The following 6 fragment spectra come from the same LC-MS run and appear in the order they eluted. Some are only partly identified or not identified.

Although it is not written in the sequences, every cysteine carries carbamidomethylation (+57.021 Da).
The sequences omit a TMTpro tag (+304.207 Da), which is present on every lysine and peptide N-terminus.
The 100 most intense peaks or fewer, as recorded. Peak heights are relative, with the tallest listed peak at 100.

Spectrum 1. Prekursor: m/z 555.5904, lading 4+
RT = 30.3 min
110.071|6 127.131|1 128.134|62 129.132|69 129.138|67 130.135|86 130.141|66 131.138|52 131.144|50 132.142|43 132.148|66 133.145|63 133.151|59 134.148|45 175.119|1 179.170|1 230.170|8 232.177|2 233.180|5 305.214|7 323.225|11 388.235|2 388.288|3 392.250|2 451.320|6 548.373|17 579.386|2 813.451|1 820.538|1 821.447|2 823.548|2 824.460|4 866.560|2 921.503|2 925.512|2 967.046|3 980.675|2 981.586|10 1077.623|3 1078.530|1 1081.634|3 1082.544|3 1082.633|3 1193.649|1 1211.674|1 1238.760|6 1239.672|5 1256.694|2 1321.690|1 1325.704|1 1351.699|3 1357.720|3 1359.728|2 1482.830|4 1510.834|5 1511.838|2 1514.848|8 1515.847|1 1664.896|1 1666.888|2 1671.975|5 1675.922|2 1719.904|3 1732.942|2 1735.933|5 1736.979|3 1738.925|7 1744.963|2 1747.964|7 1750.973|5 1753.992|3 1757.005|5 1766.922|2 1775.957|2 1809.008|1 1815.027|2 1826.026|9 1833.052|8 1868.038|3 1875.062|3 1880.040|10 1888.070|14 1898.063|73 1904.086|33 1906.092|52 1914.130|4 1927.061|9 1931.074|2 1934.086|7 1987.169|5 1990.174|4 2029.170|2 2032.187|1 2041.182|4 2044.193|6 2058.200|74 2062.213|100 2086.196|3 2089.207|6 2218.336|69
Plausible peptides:
* KEDEEKPK (90%)
Calculated monoisotopic mass: 2218.3315 Da
Explained intensity: 54%
Peak annotations:
130.135 → tag reporter
129.132 → tag reporter
129.138 → tag reporter
130.141 → tag reporter
132.148 → tag reporter
133.145 → tag reporter
128.134 → tag reporter
133.151 → tag reporter
131.138 → tag reporter
131.144 → tag reporter
134.148 → tag reporter
132.142 → tag reporter
548.373 → y2
981.586 → b3
305.214 → intact tag
451.320 → y1
1238.760 → y5
1239.672 → b5
1671.975 → b6
1482.830 → y7
980.675 → y3
866.560 → b2
1211.674 → a5
127.131 → tag reporter

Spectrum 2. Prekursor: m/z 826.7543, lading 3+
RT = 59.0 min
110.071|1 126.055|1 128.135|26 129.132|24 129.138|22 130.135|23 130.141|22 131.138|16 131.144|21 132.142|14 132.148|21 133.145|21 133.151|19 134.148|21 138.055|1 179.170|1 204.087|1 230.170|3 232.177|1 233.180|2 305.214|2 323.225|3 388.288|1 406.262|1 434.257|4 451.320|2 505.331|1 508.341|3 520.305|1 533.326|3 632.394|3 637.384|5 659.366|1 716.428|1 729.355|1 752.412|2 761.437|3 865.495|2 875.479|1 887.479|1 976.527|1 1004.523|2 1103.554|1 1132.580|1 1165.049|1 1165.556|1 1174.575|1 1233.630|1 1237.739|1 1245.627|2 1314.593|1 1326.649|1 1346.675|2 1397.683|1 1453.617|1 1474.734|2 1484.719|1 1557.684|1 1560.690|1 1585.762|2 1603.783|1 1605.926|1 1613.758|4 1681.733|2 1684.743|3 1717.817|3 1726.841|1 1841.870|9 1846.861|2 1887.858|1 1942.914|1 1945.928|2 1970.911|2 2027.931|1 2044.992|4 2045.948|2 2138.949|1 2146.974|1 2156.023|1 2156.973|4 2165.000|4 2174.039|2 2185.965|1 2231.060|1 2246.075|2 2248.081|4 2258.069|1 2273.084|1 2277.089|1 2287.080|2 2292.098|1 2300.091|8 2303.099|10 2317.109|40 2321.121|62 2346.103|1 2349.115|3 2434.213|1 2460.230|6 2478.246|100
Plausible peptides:
* EVVENEQTAASELDEGK + a sodium ion in place of a proton (+21.982 Da) (site open) (90%)
Peak annotations:
2478.246 → parent
128.135 → tag reporter
129.132 → tag reporter
130.135 → tag reporter
129.138 → tag reporter
130.141 → tag reporter
133.145 → tag reporter
131.144 → tag reporter
132.148 → tag reporter
134.148 → tag reporter
133.151 → tag reporter
131.138 → tag reporter
132.142 → tag reporter
1841.870 → b14
637.384 → y3
434.257 → b1
2044.992 → y16
1613.758 → b12
533.326 → b2
632.394 → b3
761.437 → b4
1717.817 → y13
508.341 → y2
1970.911 → b15
1945.928 → y15
1846.861 → y14
1004.523 → b6
305.214 → intact tag
1474.734 → y11
1245.627 → y9
752.412 → y4
451.320 → y1
1346.675 → y10
1585.762 → y12-H2O
865.495 → y5
875.479 → b5
2027.931 → b16
1103.554 → y7
1726.841 → b13
1132.580 → b7
1603.783 → y12
406.262 → a1
505.331 → a2
1942.914 → a15
729.355 → y11-NH3²⁺
1233.630 → b8
976.527 → a6

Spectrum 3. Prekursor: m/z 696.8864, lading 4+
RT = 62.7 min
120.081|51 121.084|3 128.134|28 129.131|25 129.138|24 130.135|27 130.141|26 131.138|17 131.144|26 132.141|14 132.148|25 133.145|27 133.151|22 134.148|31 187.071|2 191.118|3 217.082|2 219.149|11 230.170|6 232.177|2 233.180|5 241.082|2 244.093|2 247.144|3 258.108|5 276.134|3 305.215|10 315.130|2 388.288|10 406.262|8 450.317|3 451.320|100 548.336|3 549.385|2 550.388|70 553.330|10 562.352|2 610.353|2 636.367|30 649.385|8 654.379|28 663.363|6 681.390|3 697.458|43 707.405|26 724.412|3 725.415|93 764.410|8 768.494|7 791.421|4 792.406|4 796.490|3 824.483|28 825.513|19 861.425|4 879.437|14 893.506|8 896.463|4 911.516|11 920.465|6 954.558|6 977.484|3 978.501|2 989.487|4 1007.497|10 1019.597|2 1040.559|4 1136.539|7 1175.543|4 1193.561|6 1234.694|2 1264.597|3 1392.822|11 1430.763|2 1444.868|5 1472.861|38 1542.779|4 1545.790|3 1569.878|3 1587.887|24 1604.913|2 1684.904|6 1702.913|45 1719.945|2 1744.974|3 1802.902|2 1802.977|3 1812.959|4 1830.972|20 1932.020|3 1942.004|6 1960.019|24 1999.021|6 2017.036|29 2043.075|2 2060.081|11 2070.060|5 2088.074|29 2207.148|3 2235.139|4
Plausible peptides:
* TFTAVSEKDDQEGAFVK (99%)
Calculated monoisotopic mass: 2783.5163 Da
Explained intensity: 86%
Peak annotations:
451.320 → y1
725.415 → b4
550.388 → y2
120.081 → immonium F
1702.913 → b10
1472.861 → b8
134.148 → tag reporter
636.367 → b3-H2O
2088.074 → b14
2017.036 → b13
128.134 → tag reporter
654.379 → b3
824.483 → b5
130.135 → tag reporter
133.145 → tag reporter
130.141 → tag reporter
707.405 → b4-H2O
131.144 → tag reporter
129.131 → tag reporter
132.148 → tag reporter
1587.887 → b9
1960.019 → b12
129.138 → tag reporter
133.151 → tag reporter
1830.972 → b11
825.513 → y5
131.138 → tag reporter
132.141 → tag reporter
2060.081 → a14
219.149 → internal FV-CO
911.516 → b6
553.330 → b2
305.215 → intact tag
649.385 → internal SEK
893.506 → b6-H2O
406.262 → b1
764.410 → internal SEKD
768.494 → y4
1942.004 → b12-H2O
954.558 → y6
1684.904 → b10-H2O
1999.021 → b13-H2O
663.363 → internal KDD
1444.868 → a8
2070.060 → b14-H2O
258.108 → internal QE
2235.139 → b15
791.421 → internal KDDQ
1812.959 → b11-H2O
1040.559 → b7
792.406 → internal EKDD
1932.020 → a12
1569.878 → b9-H2O
2207.148 → a15
1802.977 → a11
548.336 → internal KD
276.134 → internal GAF
121.084 → immonium F 13C
796.490 → a5
1744.974 → y10
247.144 → internal FV
2043.075 → y13-NH3
562.352 → internal EK
315.130 → internal QEG
244.093 → internal DQ
187.071 → internal EG
217.082 → internal SE

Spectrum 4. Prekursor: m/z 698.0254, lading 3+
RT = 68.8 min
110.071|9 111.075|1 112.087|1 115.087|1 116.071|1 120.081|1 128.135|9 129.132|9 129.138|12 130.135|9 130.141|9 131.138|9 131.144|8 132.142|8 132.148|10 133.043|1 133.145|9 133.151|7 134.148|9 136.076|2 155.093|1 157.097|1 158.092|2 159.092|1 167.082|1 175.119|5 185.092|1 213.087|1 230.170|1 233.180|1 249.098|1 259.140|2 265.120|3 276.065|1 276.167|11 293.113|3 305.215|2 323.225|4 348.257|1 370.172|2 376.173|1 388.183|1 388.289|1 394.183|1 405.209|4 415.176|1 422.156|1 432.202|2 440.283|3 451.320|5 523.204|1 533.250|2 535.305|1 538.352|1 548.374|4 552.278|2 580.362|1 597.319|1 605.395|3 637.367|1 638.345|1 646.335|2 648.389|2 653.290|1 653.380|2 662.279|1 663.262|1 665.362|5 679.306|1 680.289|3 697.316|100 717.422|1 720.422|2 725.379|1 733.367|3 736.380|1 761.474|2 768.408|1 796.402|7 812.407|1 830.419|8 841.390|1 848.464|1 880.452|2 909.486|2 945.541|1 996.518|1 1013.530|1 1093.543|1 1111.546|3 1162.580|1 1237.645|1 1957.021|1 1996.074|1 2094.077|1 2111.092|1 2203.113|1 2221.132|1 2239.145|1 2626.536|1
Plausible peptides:
* SCLMLSDVCDGPK with an M+2 precursor (99%)
Calculated monoisotopic mass: 2089.0503 Da
Explained intensity: 40%
Peak annotations:
129.138 → tag reporter
132.148 → tag reporter
130.135 → tag reporter
129.132 → tag reporter
134.148 → tag reporter
128.135 → tag reporter
130.141 → tag reporter
131.138 → tag reporter
133.145 → tag reporter
132.142 → tag reporter
131.144 → tag reporter
796.402 → b4
133.151 → tag reporter
665.362 → b3
451.320 → y1
548.374 → y2
605.395 → y3
1111.546 → b7
720.422 → y4
880.452 → y5
909.486 → b5
552.278 → b2
305.215 → intact tag
133.043 → immonium C(cam)
768.408 → a4
996.518 → b6
637.367 → a3
1093.543 → b7-H2O

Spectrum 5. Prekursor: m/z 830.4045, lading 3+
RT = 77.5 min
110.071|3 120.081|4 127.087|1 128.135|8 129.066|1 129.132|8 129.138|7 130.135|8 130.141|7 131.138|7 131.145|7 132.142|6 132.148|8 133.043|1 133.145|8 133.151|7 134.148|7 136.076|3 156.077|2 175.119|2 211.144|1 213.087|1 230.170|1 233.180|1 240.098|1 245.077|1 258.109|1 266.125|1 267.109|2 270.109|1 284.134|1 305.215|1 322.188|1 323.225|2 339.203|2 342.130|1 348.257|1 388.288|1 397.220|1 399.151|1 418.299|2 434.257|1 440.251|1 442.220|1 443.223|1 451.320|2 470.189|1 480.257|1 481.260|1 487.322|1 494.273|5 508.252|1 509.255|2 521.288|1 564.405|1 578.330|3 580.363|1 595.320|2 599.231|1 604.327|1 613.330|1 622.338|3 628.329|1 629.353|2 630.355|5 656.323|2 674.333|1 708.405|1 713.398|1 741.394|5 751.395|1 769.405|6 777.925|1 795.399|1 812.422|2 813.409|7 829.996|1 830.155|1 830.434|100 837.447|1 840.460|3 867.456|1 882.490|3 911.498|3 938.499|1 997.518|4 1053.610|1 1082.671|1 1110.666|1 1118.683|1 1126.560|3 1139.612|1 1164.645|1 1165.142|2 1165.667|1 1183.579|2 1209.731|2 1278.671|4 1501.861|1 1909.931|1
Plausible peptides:
* ESTFLDEGPDEQEITPLQH (99%)
Calculated monoisotopic mass: 2488.1930 Da
Explained intensity: 44%
Peak annotations:
128.135 → tag reporter
130.135 → tag reporter
133.145 → tag reporter
129.132 → tag reporter
132.148 → tag reporter
130.141 → tag reporter
129.138 → tag reporter
131.145 → tag reporter
131.138 → tag reporter
134.148 → tag reporter
133.151 → tag reporter
769.405 → b4
132.142 → tag reporter
494.273 → y4
997.518 → b6
120.081 → immonium F
110.071 → immonium H
882.490 → b5
622.338 → b3
1126.560 → b7
595.320 → y5
156.077 → y1
1183.579 → b8
339.203 → internal PLQ
267.109 → y2-NH3
284.134 → y2
305.215 → intact tag
604.327 → b3-H2O
434.257 → b1
342.130 → internal PDE
751.395 → b4-H2O
270.109 → internal GPD
708.405 → y6
837.447 → y7
266.125 → y2-H2O
440.251 → internal TPLQ
470.189 → internal PDEQ
521.288 → b2
599.231 → internal PDEQE
399.151 → internal DEGP
397.220 → y3

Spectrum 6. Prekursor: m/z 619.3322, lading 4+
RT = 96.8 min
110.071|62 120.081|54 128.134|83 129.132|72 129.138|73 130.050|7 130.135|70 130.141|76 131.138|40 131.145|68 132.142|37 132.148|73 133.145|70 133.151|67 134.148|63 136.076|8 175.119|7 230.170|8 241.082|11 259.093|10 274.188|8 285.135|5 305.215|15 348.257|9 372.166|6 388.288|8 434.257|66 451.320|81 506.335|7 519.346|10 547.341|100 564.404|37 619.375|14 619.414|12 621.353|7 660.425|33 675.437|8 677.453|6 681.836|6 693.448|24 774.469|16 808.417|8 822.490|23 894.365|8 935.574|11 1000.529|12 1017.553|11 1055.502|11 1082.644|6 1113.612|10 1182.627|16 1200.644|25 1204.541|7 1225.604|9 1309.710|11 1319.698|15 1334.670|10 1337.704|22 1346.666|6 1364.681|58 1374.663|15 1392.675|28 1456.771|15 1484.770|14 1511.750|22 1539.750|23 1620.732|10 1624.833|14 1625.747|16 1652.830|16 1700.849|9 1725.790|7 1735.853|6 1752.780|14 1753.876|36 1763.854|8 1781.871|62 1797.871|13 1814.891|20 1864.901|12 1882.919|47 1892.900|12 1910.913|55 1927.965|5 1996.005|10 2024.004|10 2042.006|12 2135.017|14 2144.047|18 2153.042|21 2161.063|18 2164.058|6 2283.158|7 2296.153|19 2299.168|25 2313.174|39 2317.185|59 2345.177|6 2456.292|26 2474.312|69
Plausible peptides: no confident match

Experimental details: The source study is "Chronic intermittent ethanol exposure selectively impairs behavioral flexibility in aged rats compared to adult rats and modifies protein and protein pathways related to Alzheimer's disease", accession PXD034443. Derived from Rattus norvegicus. Recorded for this sample: material: hippocampus; time: aged (70 weeks old at start); tmt mix: ethanol gavage and water gavage rats; fraction: 3. Digest: trypsin. Data acquired on Q Exactive HF.